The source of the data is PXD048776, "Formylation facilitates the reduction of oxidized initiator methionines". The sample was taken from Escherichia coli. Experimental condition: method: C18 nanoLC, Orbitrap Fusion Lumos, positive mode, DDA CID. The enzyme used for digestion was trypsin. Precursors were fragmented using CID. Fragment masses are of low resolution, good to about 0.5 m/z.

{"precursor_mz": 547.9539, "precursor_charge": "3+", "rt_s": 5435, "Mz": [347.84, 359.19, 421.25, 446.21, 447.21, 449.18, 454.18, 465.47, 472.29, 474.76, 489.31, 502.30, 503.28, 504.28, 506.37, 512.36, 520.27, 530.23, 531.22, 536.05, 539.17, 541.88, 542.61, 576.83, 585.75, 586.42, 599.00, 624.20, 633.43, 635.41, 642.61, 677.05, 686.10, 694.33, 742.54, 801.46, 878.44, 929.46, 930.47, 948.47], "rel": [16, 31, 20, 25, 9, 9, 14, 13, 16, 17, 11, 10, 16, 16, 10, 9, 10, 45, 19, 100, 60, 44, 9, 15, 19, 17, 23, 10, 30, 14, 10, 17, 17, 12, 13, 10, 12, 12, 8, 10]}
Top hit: GTLTVSEIFFTSPSR, 0.99
Modified residues: none
Elemental formula: C74H116N18O24
Theoretical neutral mass: 1640.8410 Da
Error: -0.7 ppm
Bond coverage: 8 of 14
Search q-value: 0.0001
Source protein: Uncharacterized protein YgeY (ygeY, P65809)
Residues: 237-251
Protein's organism: Escherichia coli
Precursor neutral mass: 1640.840 Da
Interpreted peaks:
347.84 y6++
359.19 y3
421.25 y7++
446.21 y4
447.21 y4 M+1
454.18 b5-H2O
472.29 b5
474.76 b9++
530.23 y5-NH3
531.22 y5-NH3 M+1
539.17 b10-H2O++
585.75 y10++
599.00 b11++
633.43 b12-H2O++
635.41 y11++
642.61 b12++
686.10 y12++
694.33 y6
742.54 y13++
801.46 b8
948.47 b9